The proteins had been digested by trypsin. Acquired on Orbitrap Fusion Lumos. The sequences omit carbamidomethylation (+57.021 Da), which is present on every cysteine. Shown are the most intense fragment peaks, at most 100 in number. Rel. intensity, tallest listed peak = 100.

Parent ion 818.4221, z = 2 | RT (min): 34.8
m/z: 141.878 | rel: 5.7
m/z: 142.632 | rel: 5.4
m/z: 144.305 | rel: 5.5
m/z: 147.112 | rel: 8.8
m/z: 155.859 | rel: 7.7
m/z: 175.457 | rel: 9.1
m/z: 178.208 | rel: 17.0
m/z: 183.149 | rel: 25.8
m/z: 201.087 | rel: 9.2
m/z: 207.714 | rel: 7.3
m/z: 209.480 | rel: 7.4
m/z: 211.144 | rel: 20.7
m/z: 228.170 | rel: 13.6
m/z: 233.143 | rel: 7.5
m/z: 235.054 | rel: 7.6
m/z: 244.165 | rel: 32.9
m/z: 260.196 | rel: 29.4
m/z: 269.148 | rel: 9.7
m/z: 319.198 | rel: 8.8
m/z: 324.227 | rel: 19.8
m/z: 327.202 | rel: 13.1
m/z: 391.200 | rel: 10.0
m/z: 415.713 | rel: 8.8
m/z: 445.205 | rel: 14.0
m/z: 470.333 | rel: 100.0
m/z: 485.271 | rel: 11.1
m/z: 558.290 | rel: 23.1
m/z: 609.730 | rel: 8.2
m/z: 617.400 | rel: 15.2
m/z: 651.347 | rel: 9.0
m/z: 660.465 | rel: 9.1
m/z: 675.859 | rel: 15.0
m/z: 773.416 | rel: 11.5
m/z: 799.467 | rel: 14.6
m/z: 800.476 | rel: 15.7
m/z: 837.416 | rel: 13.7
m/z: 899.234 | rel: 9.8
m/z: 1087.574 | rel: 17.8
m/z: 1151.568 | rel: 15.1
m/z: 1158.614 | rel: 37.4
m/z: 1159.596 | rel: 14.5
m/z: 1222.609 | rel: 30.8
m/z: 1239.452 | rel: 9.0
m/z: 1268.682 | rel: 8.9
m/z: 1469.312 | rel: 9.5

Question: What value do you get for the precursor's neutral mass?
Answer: 1634.830 Da, found by subtracting 1.00728 from the m/z and multiplying the difference by 2.

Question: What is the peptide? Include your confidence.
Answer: ADVKASQVADFIM[+15.9949]PK
Est. probability: 99%

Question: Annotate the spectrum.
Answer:
* 147.112 = y1
* 244.165 = y2
* 327.202 = y3-CH4SO
* 391.200 = y3
* 485.271 = b5
* 651.347 = y5
* 675.859 = y12++
* 773.416 = y7-CH4SO
* 837.416 = y7
* 1087.574 = y10-CH4SO
* 1151.568 = y10
* 1158.614 = y11-CH4SO
* 1222.609 = y11